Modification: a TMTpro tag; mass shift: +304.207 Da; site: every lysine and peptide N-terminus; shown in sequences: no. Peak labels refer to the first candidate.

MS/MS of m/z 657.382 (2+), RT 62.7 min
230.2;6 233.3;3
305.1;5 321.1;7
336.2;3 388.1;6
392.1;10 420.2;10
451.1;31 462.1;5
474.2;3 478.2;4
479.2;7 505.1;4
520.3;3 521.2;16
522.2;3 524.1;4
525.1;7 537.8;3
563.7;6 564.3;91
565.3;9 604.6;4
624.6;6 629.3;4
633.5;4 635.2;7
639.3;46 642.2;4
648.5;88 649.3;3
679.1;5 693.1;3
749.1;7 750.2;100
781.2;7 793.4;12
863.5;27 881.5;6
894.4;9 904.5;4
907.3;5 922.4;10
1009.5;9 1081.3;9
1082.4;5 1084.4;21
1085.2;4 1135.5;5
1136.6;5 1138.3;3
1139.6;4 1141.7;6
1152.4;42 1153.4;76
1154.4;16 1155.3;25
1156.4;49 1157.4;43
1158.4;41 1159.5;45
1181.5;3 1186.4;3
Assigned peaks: {"451.1": "y1", "564.3": "y2", "894.4": "y6", "420.2": "b1", "693.1": "b4", "750.2": "b5", "863.5": "b6", "392.1": "a1", "479.2": "a2", "648.5": "precursor-H2O++", "565.3": "y2 iso1"}
Peptide candidates: {"DSADGLK": "30%", "SGDEGIK": "10%"}
The fragments do not clearly separate these candidates.
Measured neutral mass: 1312.749 Da

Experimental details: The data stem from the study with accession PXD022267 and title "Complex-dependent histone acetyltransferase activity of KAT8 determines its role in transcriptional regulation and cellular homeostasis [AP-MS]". The sample originates from Homo sapiens. Conditions of this sample: strain: THP-1; material: cells, anti-FLAG immunoprecipitate; treatment: anti-FLAG pull-down; mixed bait: parental, FLAG-KANSL2, FLAG-KANSL3, FLAG-KAT8. Protease: trypsin. The mass spectrometer used was Orbitrap Fusion Lumos, with CID as the fragmentation method. Fragment m/z values are accurate only to about 0.5.